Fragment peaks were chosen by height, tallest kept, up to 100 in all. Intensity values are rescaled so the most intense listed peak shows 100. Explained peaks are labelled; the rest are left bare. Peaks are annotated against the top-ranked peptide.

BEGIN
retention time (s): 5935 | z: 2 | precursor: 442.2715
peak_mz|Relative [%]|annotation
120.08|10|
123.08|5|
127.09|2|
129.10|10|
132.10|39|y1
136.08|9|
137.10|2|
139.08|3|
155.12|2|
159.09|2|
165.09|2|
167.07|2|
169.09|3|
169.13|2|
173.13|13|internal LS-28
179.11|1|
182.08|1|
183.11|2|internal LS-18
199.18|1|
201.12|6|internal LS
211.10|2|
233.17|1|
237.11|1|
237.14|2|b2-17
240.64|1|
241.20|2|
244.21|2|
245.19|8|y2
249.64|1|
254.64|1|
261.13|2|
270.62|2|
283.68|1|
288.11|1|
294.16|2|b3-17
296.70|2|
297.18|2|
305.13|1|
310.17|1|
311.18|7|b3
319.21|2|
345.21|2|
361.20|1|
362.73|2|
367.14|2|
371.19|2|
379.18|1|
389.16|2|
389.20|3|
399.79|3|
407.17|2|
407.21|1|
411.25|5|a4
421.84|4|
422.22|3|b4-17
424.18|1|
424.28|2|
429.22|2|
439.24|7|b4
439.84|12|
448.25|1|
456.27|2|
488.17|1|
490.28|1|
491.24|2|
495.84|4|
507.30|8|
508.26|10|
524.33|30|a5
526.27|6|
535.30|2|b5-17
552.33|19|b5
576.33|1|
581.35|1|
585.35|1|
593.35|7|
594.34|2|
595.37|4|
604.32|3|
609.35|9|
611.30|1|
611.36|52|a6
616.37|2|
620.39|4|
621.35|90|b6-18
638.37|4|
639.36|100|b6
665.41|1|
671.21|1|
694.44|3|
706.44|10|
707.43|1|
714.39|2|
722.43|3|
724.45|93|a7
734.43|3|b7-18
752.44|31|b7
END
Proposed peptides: {"RPGQLSLL": "65%", "GPRGALSLL": "10%", "GRPQSLIL": "5%", "none of these": "20%"}
The fragments do not clearly separate these candidates.

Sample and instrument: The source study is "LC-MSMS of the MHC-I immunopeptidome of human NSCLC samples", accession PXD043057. Sample organism: Homo sapiens. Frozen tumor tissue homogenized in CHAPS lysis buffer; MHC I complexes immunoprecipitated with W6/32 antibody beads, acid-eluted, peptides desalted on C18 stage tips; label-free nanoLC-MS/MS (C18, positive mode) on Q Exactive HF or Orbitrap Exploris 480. Sample details: material: lung tumor tissue; clinical group: non-small cell lung carcinoma; extract: MHC class I immunoprecipitation (W6/32), eluted peptides. The peptides under study were measured in the absence of a protease digestion step.